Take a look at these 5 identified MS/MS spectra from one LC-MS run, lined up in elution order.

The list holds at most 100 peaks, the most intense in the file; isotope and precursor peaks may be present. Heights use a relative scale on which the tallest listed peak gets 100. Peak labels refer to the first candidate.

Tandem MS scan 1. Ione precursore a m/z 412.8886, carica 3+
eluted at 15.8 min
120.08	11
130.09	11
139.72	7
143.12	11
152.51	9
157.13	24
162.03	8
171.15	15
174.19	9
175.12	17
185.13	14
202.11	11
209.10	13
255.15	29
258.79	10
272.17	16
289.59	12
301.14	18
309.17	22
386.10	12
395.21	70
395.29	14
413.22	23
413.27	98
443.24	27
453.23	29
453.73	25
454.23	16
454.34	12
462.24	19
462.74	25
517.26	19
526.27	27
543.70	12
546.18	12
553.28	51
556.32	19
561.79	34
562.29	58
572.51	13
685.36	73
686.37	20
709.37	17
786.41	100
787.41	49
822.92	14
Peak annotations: 175.12 y(1), 272.17 y(2), 443.24 y(4), 556.32 y(5), 685.36 y(6), 786.41 y(7), 462.24 y(8)^2+, 526.27 y(10)^2+, 561.79 y(11)^2+, 185.13 b(2), 255.15 y(2)-NH3, 453.23 y(8)-H2O^2+, 517.26 y(10)-H2O^2+, 157.13 a(2), 209.10 AH internal, 453.73 y(8)-H2O^2+ 13C, 454.23 y(8)-H2O^2+ 13C2, 462.74 y(8)^2+ 13C, 562.29 y(11)^2+ 13C, 686.37 y(6) 13C, 787.41 y(7) 13C
Possible peptides:
1) LAGAHTELGNPR isolated at M+1 (0.99)
PTMs: none; From protein: Glycosyl hydrolase family 57 (THSYN_32380, A0A2K8UKB9); Stretches of unproven order: G3-A4, G9-N10

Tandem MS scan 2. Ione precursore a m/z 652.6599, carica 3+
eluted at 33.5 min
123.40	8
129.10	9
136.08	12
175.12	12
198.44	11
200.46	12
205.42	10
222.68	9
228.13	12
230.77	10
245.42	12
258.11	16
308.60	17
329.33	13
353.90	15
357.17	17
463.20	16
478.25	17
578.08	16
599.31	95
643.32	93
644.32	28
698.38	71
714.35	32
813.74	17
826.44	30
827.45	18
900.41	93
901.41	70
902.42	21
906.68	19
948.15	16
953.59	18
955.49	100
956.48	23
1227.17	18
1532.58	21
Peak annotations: 175.12 y(1), 643.32 y(5), 714.35 y(6), 900.41 y(8), 599.31 b(5), 698.38 b(6), 826.44 b(7), 955.49 b(8), 478.25 b(8)^2+, 228.13 VQ internal, 258.11 QE internal, 357.17 VQE internal, 644.32 y(5) 13C, 827.45 b(7) 13C, 901.41 y(8) 13C, 902.42 y(8) 13C2, 956.48 b(8) 13C
Possible peptides:
1) REEIAVQEVGEAPNQER isolated at M+2 (0.99)
PTMs: none; From protein: phosphoenolpyruvate--protein phosphotransferase (THSYN_16765, A0A2K8UBK4); Stretches of unproven order: R1-A5, G10-E11, P13-E16

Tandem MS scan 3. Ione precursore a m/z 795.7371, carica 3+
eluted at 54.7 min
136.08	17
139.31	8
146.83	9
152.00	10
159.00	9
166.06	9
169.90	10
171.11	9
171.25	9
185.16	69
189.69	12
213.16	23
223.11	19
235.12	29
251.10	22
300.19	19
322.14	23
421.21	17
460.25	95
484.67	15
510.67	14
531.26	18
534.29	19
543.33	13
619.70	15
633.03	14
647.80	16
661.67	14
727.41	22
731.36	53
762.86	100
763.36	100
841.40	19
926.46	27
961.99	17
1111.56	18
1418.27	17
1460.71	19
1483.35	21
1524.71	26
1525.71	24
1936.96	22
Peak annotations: 460.25 y(4), 727.41 y(7), 1524.71 y(14), 762.86 y(14)^2+, 213.16 b(2), 300.19 b(3), 534.29 b(5), 1460.71 y(14)-CH4SO, 185.16 a(2), 171.11 AV internal, 223.11 SY-CO internal, 235.12 PH internal, 251.10 SY internal, 322.14 SYA internal, 421.21 VSYA internal, 136.08 immonium Y, 763.36 y(14)^2+ 13C, 1525.71 y(14) 13C
Possible peptides:
1) LVSYAVAGVPHETM[Oxidation]GEGPIPSTR isolated at M+1 (0.90)
PTMs: oxidation on M14; From protein: Acetyl-CoA acetyltransferase (THSYN_06770, A0A2K8U520); Stretches of unproven order: L1-V2, Y4-A5, V6-V9, P10-E16, G17-I19, P20-R23

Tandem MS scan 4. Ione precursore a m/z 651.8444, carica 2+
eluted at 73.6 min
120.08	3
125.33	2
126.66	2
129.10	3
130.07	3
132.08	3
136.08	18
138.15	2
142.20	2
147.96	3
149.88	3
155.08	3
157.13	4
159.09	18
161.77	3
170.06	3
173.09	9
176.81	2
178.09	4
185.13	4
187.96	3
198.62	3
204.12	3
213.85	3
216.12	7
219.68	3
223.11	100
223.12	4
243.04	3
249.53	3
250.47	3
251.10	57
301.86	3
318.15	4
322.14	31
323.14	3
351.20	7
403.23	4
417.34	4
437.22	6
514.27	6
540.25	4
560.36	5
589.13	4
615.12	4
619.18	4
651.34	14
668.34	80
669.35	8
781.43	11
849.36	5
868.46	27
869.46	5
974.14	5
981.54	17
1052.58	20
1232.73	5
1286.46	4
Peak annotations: 351.20 y(3), 514.27 y(4), 668.34 y(6), 781.43 y(7), 868.46 y(8), 981.54 y(9), 1052.58 y(10), 251.10 b(2), 322.14 b(3), 129.10 y(1)-H2O, 223.11 a(2), 155.08 PG internal, 157.13 AL-CO internal, 185.13 AL internal, 318.15 PGY internal, 120.08 immonium F, 136.08 immonium Y, 323.14 b(3) 13C, 669.35 y(6) 13C, 869.46 y(8) 13C
Possible peptides:
1) SYALSLPGYGFK (0.90)
PTMs: none; Stretches of unproven order: S1-Y2, P7-G8, G10-K12

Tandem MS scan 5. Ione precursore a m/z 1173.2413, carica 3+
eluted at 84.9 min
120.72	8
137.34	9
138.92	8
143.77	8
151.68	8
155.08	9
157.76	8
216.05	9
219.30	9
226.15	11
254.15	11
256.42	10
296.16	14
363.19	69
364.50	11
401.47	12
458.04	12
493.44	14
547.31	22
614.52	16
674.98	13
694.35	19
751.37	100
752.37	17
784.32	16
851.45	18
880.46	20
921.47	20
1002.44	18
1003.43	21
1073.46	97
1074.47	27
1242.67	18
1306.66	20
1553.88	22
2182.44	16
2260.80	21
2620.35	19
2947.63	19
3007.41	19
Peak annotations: 363.19 y(3), 547.31 y(5), 694.35 y(6), 751.37 y(7), 921.47 y(9), 1306.66 y(13), 851.45 y(17)^2+, 1002.44 b(9), 1073.46 b(10), 1242.67 y(13)-CH4SO, 155.08 PG internal, 254.15 PGV internal, 752.37 y(7) 13C, 1003.43 b(9) 13C, 1074.47 b(10) 13C
Possible peptides:
1) TPGHPEYGYAPGVETTTGPLGQGITNAVGM[Oxidation]ALSEK isolated at M+1 (0.90)
PTMs: oxidation on M30; From protein: Transketolase (THSYN_04815, A0A2K8U430); Stretches of unproven order: T1-Y9, P11-G18, P19-Q22, G23-N26, A27-V28, A31-L32, S33-K35

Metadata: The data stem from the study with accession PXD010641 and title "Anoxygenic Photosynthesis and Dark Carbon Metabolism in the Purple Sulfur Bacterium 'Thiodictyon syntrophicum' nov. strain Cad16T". The sample material stems from Candidatus Thiodictyon syntrophicum str. Cad16. Conditions of this sample: strain: Cad16T; genome: GCA_002813775.1; material: cells from in situ dialysis bag culture; medium: autotrophic Pfennig's medium II; setting: Lake Cadagno chemocline, in situ. The protease used was trypsin. Instrument: Q Exactive, HCD.